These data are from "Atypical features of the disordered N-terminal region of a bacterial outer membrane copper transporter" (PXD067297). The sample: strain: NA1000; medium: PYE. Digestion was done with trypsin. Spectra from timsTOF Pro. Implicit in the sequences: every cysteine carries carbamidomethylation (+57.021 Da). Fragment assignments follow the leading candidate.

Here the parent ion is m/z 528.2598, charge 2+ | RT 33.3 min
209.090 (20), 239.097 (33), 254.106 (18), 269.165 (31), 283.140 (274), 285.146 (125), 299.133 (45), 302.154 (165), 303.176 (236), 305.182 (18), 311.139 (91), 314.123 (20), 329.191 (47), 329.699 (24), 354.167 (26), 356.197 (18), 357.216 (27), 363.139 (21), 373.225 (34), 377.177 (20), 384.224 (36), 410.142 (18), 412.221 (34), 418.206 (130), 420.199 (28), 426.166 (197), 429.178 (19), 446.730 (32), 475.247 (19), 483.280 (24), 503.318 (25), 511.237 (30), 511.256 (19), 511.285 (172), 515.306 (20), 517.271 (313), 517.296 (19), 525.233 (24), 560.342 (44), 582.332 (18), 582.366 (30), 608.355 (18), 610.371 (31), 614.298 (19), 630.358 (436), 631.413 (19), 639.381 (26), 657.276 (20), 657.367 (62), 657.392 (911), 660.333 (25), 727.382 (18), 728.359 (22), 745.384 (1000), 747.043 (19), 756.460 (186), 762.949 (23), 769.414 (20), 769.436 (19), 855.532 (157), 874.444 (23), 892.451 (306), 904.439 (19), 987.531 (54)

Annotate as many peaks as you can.
303.176: y2, 418.206: y3, 517.271: y4, 630.358: y5, 745.384: y6, 892.451: y7, 446.730: y7^2, 311.139: b2, 426.166: b3, 728.359: y6-17, 874.444: y7-18

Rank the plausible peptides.
YFDLVDQR
ID confidence: 0.99

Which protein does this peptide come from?
2-oxoglutarate dehydrogenase E1 component (sucA, A0A0H3C4B5), residues 878 to 885.

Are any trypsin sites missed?
No.

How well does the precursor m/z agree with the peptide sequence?
Taking 528.2615 as the calculated m/z, the error equals -3.1 ppm.

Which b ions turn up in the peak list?
b2 and b3.